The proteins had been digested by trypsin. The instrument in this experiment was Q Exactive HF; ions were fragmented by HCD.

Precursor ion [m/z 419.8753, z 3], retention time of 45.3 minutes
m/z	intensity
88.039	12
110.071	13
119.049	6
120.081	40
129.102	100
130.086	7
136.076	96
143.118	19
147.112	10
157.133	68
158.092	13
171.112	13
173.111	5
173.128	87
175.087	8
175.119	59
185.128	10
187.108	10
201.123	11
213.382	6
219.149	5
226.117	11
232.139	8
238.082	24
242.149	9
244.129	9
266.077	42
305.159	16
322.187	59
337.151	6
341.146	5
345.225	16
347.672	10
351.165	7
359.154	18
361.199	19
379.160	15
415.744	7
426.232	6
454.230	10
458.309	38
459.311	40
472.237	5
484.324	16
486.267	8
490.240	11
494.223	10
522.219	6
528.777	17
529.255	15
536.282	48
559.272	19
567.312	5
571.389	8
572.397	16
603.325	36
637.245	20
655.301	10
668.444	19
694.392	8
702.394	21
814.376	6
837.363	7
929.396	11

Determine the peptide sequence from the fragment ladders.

The neutral mass is 1256.604 Da for the 3+ precursor at m/z 419.8753.

The y series is read from the C-terminus and starts from water plus a proton (19.018):
y1 175.119: +156.101 = R
y2 322.187: +147.068 = F
y4 536.282: +214.095 = a gap that could be D + V
y6 814.376: +278.094 = a gap that could be D + Y, or F + M, or M + M(+15.99)
y7 929.396: +115.020 = D
How far from the last y ion to MH+? 328.22 = unidentified residues

From the N-terminus, the b series, with one proton (1.007) as its origin:
b2 201.123: +200.116 = a gap that could be L/I + S, or T + V
b(n) 559.272: +358.149 = unidentified residues
b(n) 837.363: +278.091 = a gap that could be D + Y, or F + M, or M + M(+15.99)
Final b -> MH+ less water: 402.24 = unidentified residues

Given the precursor mass, the b ion at 201.123 and the y ion at 929.396 break bonds that are 128.10 apart: K
Given the precursor mass, the b ion at 559.272 and the y ion at 814.376 break bonds that are 115.03 apart: D
Given the precursor mass, the b ion at 559.272 and the y ion at 536.282 break bonds that are 163.06 apart: Y
Given the precursor mass, the b ion at 837.363 and the y ion at 536.282 break bonds that are 115.03 apart: D
Given the precursor mass, the b ion at 837.363 and the y ion at 322.187 break bonds that are 99.07 apart: V

What the steps support is {200.116}KDDYDVFR; they leave the rest open.

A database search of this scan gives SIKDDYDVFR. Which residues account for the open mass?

- SI: calculated 200.116, observed 200.116
Calculated mass 1256.604 Da; observed 1256.604 Da.

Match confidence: 99%
Annotation: 88.04: immonium D; 120.08: immonium F; 136.08: immonium Y; 158.09: y1-NH3; 173.13: a2; 175.12: y1; 201.12: b2; 305.16: y2-NH3; 322.19: y2; 359.15: int(KDD); 426.23: b4-H2O; 472.24: int(IKDD); 522.22: int(KDDY); 529.26: y8^2; 536.28: y4; 559.27: b5; 814.38: y6; 837.36: b7; 929.40: y7